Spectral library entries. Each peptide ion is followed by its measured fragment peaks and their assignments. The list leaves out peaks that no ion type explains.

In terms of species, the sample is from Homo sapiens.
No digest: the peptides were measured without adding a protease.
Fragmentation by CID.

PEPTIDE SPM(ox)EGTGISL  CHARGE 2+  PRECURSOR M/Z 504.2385
201.123	6	y2-H2O
219.134	51	y2
371.229	4	y4-H2O
389.240	36	y4
461.170	7	b4
518.192	3	b5
547.309	6	y6
619.240	46	b6
676.352	4	y7
771.335	28	b8-H2O
789.346	100	b8
858.360	9	b9-H2O
876.375	20	b9
Probability: 99%

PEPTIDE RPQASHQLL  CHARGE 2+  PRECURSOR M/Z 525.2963
245.186	2	y2
254.161	2	b2
339.177	2	b6^2+
355.234	4	y3-H2O
364.208	2	b3-H2O
373.244	2	y3
394.201	4	b7-H2O^2+
403.207	100	b7^2+
450.743	6	b8-H2O^2+
451.237	5	b8-NH3^2+
453.257	1	b4
459.749	80	b8^2+
510.304	1	y4
540.290	3	b5
659.337	1	b6-H2O
677.348	25	b6
805.407	7	b7
Probability: 99%